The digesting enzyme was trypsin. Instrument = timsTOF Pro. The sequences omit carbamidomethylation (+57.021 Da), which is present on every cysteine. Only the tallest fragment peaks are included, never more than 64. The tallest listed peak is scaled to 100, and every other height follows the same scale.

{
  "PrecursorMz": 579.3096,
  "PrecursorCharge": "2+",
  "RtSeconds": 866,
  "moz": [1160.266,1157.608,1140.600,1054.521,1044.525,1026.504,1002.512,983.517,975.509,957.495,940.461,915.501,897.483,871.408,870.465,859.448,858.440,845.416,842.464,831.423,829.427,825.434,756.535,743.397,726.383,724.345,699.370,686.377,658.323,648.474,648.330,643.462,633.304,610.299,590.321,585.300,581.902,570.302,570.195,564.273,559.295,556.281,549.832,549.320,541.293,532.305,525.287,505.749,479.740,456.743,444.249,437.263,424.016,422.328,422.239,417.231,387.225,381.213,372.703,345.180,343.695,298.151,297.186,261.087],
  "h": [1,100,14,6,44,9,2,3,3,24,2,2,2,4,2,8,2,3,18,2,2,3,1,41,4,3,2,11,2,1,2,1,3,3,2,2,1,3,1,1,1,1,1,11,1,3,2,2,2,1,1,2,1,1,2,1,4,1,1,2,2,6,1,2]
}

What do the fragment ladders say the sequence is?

Precursor m/z = 579.3096, charge = 2+, neutral mass = 1156.605 Da.

The y-ion series, read from the C-terminus, with a start of 19.018 (water plus a proton):
y? 549.320: +530.302 = an unread stretch
y? 686.377: +137.057 = H
y? 743.397: +57.020 = G
y? 842.464: +99.067 = V
y? 957.495: +115.031 = D
y? 1044.525: +87.030 = S
Gap from the last y ion to MH+: 113.09 = L/I

Together the steps give LSDVGH[530.302 Da], with each open stretch written as its mass. Any L could be I.

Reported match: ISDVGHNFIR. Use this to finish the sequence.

NFIR weighs 530.297, for the gap of 530.302.
Calculated mass 1156.599 Da; observed 1156.605 Da.

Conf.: very strong
Explained peaks:
| m/z | ion |
|---|---|
| 343.695 | y5++ |
| 549.320 | y4 |
| 570.302 | precursor-H2O++ |
| 686.377 | y5 |
| 726.383 | y6-NH3 |
| 743.397 | y6 |
| 825.434 | y7-NH3 |
| 842.464 | y7 |
| 940.461 | y8-NH3 |
| 957.495 | y8 |
| 1026.504 | y9-H2O |
| 1044.525 | y9 |
| 1157.608 | precursor |